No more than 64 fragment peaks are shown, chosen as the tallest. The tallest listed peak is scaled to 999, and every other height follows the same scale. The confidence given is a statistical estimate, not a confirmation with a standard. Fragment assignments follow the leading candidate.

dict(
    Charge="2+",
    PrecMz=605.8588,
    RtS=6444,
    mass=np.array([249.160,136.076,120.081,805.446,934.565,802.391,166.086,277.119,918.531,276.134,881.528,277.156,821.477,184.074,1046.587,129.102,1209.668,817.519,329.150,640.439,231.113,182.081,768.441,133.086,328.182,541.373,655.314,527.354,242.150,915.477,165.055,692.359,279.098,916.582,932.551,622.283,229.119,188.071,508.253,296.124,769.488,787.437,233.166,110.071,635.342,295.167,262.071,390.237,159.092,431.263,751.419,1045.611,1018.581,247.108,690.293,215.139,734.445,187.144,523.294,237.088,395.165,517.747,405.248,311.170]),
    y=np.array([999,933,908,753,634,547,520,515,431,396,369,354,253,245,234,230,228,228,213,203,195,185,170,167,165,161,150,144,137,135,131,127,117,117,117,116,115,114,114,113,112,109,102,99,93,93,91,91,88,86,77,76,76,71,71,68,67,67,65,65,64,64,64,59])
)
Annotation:
imm. F 120.081
imm. Y 136.076
y1 166.086
VE internal 229.119
a2 249.160
y2-18 277.119
b2 277.156
b3 390.237
y6 734.445
b7 817.519
y7 821.477
b8 916.582
y8 934.565
Candidates:
1. IYISKIVVEF, probability 99%
Molecular formula: C60H95N11O15
Precursor error: +1.8 ppm
Matched intensity: 41%
Backbone bonds with an ion: 6 of 9
Protein's organism: Homo sapiens
Observed mass: 1209.703 Da
Residues the ladder does not order: I1-Y2, K5-V7
Likely also present: KYLTEGLLQF (2+), giving b3 405.248, b5 635.342, b6 692.359, b7 805.446, b8 918.531, b9 1046.587

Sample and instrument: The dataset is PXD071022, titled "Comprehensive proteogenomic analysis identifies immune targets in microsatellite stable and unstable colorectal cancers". The sample was obtained from Homo sapiens. Recorded for this sample: material: primary tumor tissue (sigmoid colon); clinical group: colon adenocarcinoma; extract: HLA class I peptides (W6/32 immunoprecipitation). Protease treatment was omitted before the peptides were measured. Data acquired on Orbitrap Ascend.